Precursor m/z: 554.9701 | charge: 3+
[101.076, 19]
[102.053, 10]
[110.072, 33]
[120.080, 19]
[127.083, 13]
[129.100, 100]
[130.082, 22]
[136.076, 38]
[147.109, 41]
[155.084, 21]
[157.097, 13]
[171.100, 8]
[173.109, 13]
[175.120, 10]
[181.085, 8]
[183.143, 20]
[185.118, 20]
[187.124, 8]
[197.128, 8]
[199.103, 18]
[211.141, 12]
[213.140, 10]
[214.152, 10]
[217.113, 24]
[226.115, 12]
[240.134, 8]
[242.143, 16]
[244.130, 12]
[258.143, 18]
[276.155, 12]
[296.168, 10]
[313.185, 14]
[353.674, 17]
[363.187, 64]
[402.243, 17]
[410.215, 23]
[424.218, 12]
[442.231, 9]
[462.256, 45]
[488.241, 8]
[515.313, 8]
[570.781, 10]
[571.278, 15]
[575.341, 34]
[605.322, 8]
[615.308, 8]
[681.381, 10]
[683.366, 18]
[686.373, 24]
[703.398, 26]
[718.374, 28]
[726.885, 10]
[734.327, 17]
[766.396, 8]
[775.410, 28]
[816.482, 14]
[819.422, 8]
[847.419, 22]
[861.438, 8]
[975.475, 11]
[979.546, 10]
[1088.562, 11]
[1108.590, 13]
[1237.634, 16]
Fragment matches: 136.076 = imm Y | 211.141 = b2 | 258.143 = y2-18 | 276.155 = y2 | 313.185 = int PSK | 363.187 = y3 | 424.218 = b7(2+) | 442.231 = int PSKE | 462.256 = y4 | 575.341 = y5 | 683.366 = y11(2+) | 686.373 = y6-17 | 703.398 = y6 | 718.374 = y12-17(2+) | 726.885 = y12(2+) | 775.410 = y13(2+) | 816.482 = y7 | 819.422 = a7 | 847.419 = b7 | 979.546 = y8 | 1088.562 = b9 | 1108.590 = y9 | 1237.634 = y10
Peptide: IPSKEEYLQIVSEK (99%)
Calculated monoisotopic mass: 1661.8876 Da; Mass error: +0.5 ppm; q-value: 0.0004; Neutral mass: 1661.888 Da

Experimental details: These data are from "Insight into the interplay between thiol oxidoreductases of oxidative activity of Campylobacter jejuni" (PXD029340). The origin of the sample is Campylobacter jejuni subsp. jejuni 81116. Sample details: strain: 81116; genome: CP000814; material: cells; extract: periplasmic proteins (osmotic shock, TCA precipitation); medium: BHI with 5% fetal bovine serum; time: 16-18 h; setting: microaerobic, 37 °C. Proteins were digested with trypsin. Instrument = Q Exactive.